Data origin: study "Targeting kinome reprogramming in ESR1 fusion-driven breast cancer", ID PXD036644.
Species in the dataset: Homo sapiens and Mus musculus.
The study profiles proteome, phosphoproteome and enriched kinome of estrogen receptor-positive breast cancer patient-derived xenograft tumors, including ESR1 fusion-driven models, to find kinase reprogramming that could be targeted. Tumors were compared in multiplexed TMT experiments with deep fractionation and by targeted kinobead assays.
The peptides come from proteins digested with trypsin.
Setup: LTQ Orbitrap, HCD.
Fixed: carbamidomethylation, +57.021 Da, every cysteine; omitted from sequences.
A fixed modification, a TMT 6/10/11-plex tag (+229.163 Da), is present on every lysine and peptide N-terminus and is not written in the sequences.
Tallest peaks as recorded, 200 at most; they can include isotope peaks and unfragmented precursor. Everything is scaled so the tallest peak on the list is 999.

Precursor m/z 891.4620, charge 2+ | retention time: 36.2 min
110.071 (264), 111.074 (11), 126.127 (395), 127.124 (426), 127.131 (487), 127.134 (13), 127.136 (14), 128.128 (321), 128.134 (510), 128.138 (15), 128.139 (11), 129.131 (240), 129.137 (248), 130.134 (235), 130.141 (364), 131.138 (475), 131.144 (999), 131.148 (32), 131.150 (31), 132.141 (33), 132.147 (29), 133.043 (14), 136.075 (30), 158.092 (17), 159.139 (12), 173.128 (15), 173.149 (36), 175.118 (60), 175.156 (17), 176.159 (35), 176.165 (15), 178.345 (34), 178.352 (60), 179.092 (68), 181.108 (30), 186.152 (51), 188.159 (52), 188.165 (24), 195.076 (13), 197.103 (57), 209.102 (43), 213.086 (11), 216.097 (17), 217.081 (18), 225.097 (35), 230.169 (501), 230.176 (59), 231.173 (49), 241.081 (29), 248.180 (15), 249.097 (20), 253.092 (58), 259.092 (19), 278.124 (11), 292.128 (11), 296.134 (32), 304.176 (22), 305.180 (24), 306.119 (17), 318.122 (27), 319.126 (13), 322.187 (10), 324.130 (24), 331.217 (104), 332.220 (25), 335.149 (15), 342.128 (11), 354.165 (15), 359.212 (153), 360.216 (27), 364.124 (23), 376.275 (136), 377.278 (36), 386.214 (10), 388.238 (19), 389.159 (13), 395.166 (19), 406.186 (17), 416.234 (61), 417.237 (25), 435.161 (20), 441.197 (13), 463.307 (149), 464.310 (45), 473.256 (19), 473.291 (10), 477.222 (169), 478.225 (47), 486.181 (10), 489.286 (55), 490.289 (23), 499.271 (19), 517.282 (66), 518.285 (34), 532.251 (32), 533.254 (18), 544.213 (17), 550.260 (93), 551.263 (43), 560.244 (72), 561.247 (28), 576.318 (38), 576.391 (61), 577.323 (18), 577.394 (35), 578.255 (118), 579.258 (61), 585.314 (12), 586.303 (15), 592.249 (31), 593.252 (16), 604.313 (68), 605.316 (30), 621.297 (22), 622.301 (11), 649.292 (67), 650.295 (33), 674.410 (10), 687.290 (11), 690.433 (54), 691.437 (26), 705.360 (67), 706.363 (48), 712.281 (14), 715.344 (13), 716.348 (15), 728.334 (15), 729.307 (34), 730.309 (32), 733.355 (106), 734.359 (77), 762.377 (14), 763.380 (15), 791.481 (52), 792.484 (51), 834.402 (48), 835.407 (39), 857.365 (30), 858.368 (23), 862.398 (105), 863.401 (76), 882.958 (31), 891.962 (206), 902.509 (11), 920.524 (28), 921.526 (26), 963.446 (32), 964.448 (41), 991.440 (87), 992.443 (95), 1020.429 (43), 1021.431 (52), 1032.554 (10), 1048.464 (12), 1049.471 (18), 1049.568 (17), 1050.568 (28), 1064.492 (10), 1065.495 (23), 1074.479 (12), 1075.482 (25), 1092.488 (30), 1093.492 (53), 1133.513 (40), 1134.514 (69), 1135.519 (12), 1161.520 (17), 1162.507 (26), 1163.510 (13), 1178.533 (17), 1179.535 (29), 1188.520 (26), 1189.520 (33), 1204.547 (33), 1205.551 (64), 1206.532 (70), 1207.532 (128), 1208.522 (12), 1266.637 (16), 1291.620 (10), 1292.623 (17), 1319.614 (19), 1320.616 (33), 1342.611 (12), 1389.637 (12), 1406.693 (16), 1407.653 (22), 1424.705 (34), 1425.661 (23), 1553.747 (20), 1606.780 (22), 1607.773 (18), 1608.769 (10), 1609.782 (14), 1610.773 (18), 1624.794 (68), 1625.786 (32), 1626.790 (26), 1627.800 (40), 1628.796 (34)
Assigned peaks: 376.275 y1, 463.307 y2, 576.391 y3, 690.433 y4, 791.481 y5, 920.524 y6, 1049.568 y7, 359.212 b1, 416.234 b2, 517.282 b3, 604.313 b4, 733.355 b5, 862.398 b6, 991.440 b7, 1092.488 b8, 1206.532 b9, 1319.614 b10, 902.509 y6-H2O, 1406.693 y11-NH3, 499.271 b3-H2O, 586.303 b4-H2O, 715.344 b5-H2O, 1074.479 b8-H2O, 1188.520 b9-H2O, 331.217 a1, 388.238 a2, 489.286 a3, 576.318 a4, 705.360 a5, 834.402 a6, 963.446 a7, 1064.492 a8, 1178.533 a9, 1291.620 a10, 230.169 tag ion, 126.127 reporter ion, 127.124 reporter ion, 127.131 reporter ion, 127.134 reporter ion, 127.136 reporter ion, 128.128 reporter ion, 128.134 reporter ion, 128.138 reporter ion, 128.139 reporter ion, 129.131 reporter ion, 129.137 reporter ion, 130.134 reporter ion, 130.141 reporter ion, 131.138 reporter ion, 131.144 reporter ion, 131.148 reporter ion, 131.150 reporter ion, 231.173 tag ion isotope, 332.220 a1 isotope, 360.216 b1 isotope, 377.278 y1 isotope, 417.237 b2 isotope, 464.310 y2 isotope, 490.289 a3 isotope, 518.285 b3 isotope, 577.323 a4 isotope, 577.394 y3 isotope, 605.316 b4 isotope, 691.437 y4 isotope, 706.363 a5 isotope, 734.359 b5 isotope, 792.484 y5 isotope, 835.407 a6 isotope, 863.401 b6 isotope, 921.526 y6 isotope, 992.443 b7 isotope, 1189.520 b9-H2O isotope
Leading candidate: EGTSEEETNLSK, probability 0.99
Modifications: only the fixed ones | Monoisotopic mass: 1780.9096 Da | Explained intensity: 65% | Backbone bonds with an ion: 11 of 11 | Protein: Carboxylic ester hydrolase (Ces1b, D3Z5G7) | Residues: 483-494 | Neutral mass: 1780.909 Da | Stretches of unproven order: none